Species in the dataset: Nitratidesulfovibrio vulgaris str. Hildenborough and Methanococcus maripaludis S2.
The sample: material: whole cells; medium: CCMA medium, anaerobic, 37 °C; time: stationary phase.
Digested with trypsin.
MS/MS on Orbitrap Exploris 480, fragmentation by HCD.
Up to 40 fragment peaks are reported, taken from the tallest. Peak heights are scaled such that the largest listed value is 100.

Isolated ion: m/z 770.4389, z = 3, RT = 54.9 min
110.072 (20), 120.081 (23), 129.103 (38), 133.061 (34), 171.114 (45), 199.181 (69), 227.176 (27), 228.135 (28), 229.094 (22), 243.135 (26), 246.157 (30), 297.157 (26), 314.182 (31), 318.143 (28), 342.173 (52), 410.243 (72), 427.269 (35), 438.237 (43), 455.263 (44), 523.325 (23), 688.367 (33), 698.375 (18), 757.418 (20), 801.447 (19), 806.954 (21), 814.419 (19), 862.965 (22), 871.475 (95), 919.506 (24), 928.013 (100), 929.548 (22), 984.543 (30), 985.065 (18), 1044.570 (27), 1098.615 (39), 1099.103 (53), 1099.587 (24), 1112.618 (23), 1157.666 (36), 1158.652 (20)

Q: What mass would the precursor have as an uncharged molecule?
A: Take the m/z, subtract 1.00728, multiply what remains by 3, and you get 2308.295 Da.

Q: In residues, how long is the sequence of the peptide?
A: Its length is 22 residues.

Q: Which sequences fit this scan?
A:
  LGGNLIEVDQILDKIKEIAGGN	90%

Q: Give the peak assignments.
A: [(133.061, "y1"), (171.114, "b2"), (199.181, "int. LI-28"), (227.176, "int. LI"), (228.135, "b3"), (229.094, "y3-18"), (243.135, "int. IE"), (318.143, "y4"), (427.269, "a5"), (438.237, "b5-17"), (455.263, "b5"), (688.367, "y7"), (757.418, "y14(2+)"), (801.447, "y8"), (806.954, "y15(2+)"), (862.965, "y16-17(2+)"), (871.475, "y16(2+)"), (919.506, "y17-17(2+)"), (928.013, "y17(2+)"), (929.548, "y9"), (1044.570, "y10"), (1098.615, "y21(2+)"), (1157.666, "y11")]